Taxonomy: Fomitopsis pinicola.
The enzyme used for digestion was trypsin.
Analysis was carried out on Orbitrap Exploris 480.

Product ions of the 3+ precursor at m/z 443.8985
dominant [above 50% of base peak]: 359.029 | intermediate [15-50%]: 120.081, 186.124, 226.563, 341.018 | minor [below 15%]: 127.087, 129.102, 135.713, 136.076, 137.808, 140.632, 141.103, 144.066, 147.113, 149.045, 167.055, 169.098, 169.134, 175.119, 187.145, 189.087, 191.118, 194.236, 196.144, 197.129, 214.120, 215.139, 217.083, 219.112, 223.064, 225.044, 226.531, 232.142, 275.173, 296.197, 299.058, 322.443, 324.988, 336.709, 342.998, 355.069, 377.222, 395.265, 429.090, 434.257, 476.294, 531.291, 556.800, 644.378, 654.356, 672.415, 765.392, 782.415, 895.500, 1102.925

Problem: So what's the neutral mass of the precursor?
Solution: Using (m/z − 1.00728) × 3, the mass is 1328.674 Da.

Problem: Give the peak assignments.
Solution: y1+ +K = 147.113; y3+ +GA = 275.173; y6+ +EHI = 654.356; y7+ +Q = 782.415; y8+ +L = 895.500; b2+ +AF = 219.112; y1-H2O+ = 129.102; y7-NH3+ = 765.392; a2+ = 191.118; imm F = 120.081

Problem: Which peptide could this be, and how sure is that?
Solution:
#1 AFDTLQEHIGAK [high]

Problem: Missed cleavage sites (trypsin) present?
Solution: No missed sites.

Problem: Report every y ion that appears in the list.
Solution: y1, y3, y6, y7 and y8.

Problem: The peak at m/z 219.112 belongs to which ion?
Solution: The ion b2+ accounts for m/z 219.112: the first 2 residues (AF), charge 1+.

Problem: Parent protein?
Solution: TOG domain-containing protein (FOMPIDRAFT_128315, S8DZQ3, Fomitopsis schrenkii), residues 2060 to 2071.